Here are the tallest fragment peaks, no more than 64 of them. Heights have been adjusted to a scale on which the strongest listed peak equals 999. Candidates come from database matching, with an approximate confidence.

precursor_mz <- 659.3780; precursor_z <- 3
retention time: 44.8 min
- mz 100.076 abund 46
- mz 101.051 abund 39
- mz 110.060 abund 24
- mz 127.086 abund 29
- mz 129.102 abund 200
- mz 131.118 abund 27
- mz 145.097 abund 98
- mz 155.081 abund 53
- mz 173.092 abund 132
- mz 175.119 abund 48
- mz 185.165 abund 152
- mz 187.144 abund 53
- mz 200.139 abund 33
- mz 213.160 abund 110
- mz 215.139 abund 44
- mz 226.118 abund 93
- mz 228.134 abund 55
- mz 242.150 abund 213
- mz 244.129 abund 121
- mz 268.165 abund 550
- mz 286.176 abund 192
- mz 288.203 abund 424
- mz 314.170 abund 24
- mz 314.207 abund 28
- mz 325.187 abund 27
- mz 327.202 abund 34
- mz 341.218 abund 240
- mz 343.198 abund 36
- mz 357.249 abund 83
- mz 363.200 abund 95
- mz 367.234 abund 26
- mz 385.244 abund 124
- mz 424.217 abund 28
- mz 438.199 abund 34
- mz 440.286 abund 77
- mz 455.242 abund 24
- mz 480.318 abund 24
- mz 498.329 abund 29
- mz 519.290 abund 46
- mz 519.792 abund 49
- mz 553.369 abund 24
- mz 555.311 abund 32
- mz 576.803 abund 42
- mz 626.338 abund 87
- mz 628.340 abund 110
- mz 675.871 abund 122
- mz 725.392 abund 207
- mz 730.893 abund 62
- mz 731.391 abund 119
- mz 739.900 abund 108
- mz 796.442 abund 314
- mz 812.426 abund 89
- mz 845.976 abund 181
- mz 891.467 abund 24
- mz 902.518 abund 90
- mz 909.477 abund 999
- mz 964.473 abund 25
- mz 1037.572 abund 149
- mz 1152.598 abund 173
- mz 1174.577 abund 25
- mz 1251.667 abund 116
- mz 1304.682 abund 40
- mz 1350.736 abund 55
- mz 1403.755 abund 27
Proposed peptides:
- ATLVLQVVDKPSPPQDLR (confident, 99%)
Monoisotopic mass: 1975.1102 Da; Backbone bonds with an ion: 14 of 17; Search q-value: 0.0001; Source protein: Myosin-binding protein C, cardiac-type (MYBPC3, Q14896); Location: 1056-1073; Species: Homo sapiens; Observed mass: 1975.112 Da
Marked peaks: 175.119 [y1], 288.203 [y2], 628.340 [y5], 725.392 [y6], 363.200 [y6^2+], 812.426 [y7], 909.477 [y8], 455.242 [y8^2+], 1037.572 [y9], 519.290 [y9^2+], 1152.598 [y10], 576.803 [y10^2+], 1251.667 [y11], 626.338 [y11^2+], 1350.736 [y12], 675.871 [y12^2+], 739.900 [y13^2+], 796.442 [y14^2+], 845.976 [y15^2+], 902.518 [y16^2+], 173.092 [b2], 286.176 [b3], 385.244 [b4], 498.329 [b5], 891.467 [y8-H2O], 730.893 [y13-H2O^2+], 731.391 [y13-NH3^2+], 155.081 [b2-H2O], 268.165 [b3-H2O], 367.234 [b4-H2O], 480.318 [b5-H2O], 145.097 [a2], 357.249 [a4], 185.165 [internal LV-CO], 187.144 [internal TL-CO], 200.139 [internal QV-CO], 213.160 [internal LV], 215.139 [internal TL], 226.118 [internal PQ], 228.134 [internal QV], 242.150 [internal LQ], 244.129 [internal DK], 314.170 [internal VVD], 314.207 [internal TLV], 327.202 [internal QVV], 341.218 [internal VLQ], 343.198 [internal VDK], 438.199 [internal PPQD], 440.286 [internal VLQV], 519.792 [y9^2+ isotope]

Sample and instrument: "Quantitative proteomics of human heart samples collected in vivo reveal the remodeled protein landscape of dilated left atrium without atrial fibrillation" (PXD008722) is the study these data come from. Sample: Homo sapiens. Sample conditions: material: right atrium biopsy; clinical group: mitral valve regurgitation; fraction: 10. Protein digestion was performed with trypsin. Spectra were recorded on Q Exactive using HCD fragmentation.